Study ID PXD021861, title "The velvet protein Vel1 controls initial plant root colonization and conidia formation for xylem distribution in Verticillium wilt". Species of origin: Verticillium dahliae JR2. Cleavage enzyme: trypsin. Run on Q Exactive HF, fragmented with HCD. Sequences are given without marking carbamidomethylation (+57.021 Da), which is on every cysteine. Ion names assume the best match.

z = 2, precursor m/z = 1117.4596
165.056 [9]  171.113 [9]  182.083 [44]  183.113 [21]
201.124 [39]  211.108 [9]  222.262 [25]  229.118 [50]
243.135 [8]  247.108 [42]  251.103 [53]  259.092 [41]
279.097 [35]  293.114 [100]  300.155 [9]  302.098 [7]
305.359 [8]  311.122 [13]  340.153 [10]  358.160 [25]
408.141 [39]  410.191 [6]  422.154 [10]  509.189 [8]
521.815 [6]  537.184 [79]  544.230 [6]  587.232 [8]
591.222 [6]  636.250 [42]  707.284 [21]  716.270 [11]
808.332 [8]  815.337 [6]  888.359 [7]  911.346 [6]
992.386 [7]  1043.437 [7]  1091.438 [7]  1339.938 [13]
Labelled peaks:
182.083: y1
311.122: y2
410.191: y3
279.097: b2
408.141: b3
537.184: b4
636.250: b5
707.284: b6
808.332: b7
293.114: y2-18
992.386: b9-18
1091.438: b10-18
251.103: a2
509.189: a4
171.113: int. VA
201.124: int. EV-28
211.108: int. EV-18
229.118: int. EV
243.135: int. LE
259.092: int. EE
300.155: int. EVA
302.098: int. DEG
358.160: int. EEV
422.154: int. YEE
Sequences that fit:
1) DYEEVATDSVGDDEGLEVEY [90%]
Monoisotopic mass: 2232.9070 Da
Protein match: Tubulin alpha chain (BJF96_g4905, A0A444SAD9)
Residues: 431-450
Species: Verticillium dahliae
Precursor neutral mass: 2232.905 Da
Stretches of unproven order: D1-Y2, D8-E17